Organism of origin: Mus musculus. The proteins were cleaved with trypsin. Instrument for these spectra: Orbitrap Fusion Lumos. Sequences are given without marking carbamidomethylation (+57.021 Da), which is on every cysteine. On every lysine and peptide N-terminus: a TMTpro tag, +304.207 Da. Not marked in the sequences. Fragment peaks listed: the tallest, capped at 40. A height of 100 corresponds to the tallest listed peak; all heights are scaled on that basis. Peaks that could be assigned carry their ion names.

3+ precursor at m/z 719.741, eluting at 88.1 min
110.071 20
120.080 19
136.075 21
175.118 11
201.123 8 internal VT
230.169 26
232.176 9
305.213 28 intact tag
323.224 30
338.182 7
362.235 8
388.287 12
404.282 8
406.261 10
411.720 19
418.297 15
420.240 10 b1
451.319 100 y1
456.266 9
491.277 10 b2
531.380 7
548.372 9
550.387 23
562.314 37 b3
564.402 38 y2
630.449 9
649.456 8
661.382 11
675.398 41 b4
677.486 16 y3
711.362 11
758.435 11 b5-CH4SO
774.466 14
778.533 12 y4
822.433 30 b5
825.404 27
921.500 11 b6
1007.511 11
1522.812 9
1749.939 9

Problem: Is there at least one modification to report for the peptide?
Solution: The answer is yes: oxidation on M5.

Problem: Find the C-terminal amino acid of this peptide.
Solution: That is lysine (K).

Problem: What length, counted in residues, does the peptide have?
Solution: 15 residues.

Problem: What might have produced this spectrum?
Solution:
1. DAALM(ox)VTNDGATILK (high)

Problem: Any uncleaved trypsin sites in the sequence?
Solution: No missed sites.